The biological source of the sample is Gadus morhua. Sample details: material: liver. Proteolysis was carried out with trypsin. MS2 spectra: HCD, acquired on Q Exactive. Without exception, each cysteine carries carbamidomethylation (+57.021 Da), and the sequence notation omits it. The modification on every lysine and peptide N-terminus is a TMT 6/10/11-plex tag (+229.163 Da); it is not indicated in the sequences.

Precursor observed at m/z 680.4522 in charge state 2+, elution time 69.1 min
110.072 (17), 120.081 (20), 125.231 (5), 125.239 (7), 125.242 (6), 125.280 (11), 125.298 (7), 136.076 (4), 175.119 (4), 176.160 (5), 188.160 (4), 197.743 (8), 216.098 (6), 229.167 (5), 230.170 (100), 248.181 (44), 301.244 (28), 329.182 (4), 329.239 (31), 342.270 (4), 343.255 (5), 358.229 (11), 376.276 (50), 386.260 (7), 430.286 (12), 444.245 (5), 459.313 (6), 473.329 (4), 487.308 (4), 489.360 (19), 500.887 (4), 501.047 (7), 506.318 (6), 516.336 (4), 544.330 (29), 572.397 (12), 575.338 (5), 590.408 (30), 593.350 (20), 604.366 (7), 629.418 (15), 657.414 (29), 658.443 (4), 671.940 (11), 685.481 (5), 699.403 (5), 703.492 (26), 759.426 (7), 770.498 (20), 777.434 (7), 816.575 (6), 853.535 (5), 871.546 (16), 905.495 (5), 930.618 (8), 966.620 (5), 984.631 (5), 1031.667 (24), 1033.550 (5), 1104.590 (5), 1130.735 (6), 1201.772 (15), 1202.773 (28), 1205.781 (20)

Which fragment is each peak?
TN internal = 216.098; cleaved tag = 230.170; a1 = 301.244; TNI internal = 329.182; b1 = 329.239; y1 = 376.276; b2 = 430.286; y2 = 489.360; y7++ = 516.336; b3 = 544.330; y3-H2O = 572.397; y3 = 590.408; a4 = 629.418; b4 = 657.414; precursor-NH3++ = 671.940; y4-H2O = 685.481; y4 = 703.492; b5 = 770.498; y5 = 816.575; b6-H2O = 853.535; b6 = 871.546; y6 = 930.618; b7-H2O = 966.620; b7 = 984.631; y7 = 1031.667

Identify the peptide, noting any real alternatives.
VTNILTLK
Confidence: near certain